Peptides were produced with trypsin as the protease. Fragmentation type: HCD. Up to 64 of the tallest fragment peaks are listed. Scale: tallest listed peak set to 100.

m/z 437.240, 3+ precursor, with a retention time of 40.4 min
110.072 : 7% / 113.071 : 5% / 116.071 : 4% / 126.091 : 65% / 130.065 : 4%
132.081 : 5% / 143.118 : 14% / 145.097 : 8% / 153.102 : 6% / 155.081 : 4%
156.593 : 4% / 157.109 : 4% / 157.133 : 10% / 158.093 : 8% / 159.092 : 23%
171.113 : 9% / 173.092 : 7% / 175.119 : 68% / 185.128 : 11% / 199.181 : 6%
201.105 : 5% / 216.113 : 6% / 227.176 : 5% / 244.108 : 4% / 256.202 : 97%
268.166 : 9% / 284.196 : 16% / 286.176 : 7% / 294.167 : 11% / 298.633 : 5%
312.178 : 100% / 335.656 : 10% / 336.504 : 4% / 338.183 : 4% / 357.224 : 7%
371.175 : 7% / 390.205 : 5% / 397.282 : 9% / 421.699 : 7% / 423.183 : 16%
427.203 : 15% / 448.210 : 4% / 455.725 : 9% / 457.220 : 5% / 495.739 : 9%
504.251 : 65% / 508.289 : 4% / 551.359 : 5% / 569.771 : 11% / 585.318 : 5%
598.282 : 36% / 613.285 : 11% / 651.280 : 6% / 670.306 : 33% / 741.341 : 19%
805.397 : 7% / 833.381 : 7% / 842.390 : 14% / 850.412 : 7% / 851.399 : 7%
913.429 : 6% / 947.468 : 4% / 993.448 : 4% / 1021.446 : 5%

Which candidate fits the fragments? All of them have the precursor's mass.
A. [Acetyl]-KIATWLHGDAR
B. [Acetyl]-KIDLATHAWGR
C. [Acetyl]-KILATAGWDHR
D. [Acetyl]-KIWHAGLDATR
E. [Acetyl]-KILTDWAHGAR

C, that is, [Acetyl]-KILATAGWDHR. The b and y ion matches total 3 for A, 3 for B, 16 for C, 3 for D and 6 for E.

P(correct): 0.99
Fragment annotation:
- 175.119: y(1)
- 312.178: y(2)
- 156.593: y(2)++
- 427.203: y(3)
- 613.285: y(4)
- 670.306: y(5)
- 335.656: y(5)++
- 741.341: y(6)
- 371.175: y(6)++
- 842.390: y(7)
- 421.699: y(7)++
- 913.429: y(8)
- 457.220: y(8)++
- 171.113: b(1)
- 284.196: b(2)
- 397.282: b(3)
- 157.109: y(1)-H2O
- 158.093: y(1)-NH3
- 294.167: y(2)-H2O
- 298.633: y(4)-NH3++
- 448.210: y(8)-H2O++
- 551.359: b(5)-H2O
- 143.118: a(1)
- 256.202: a(2)
- 145.097: internal AT-CO
- 155.081: internal AT-H2O
- 157.133: internal LA-CO
- 173.092: internal AT
- 185.128: internal LA
- 199.181: internal IL-CO
- 216.113: internal GW-CO
- 227.176: internal IL
- 244.108: internal GW
- 268.166: internal LAT-H2O
- 286.176: internal LAT
- 110.072: imm. H
- 159.092: imm. W